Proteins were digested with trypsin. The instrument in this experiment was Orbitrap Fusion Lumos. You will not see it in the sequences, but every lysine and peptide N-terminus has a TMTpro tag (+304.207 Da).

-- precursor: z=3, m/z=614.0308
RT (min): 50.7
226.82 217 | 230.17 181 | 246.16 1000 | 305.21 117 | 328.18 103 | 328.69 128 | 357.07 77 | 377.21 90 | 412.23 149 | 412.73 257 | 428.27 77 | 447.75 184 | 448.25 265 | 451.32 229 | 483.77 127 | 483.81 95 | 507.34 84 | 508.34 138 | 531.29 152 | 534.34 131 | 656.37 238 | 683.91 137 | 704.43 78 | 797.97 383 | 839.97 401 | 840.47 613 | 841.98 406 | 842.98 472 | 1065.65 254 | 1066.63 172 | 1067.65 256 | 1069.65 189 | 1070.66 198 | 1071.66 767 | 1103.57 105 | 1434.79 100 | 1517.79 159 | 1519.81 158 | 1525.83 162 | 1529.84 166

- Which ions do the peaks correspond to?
  246.16 y(2)+; 531.29 y(5)+; 1103.57 y(10)+; 483.81 b(3)++; 534.34 b(4)++; 683.91 b(7)++; 797.97 b(9)++; 305.21 tag ion

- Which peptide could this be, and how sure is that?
  1. KTQTLEGLDAR: very strong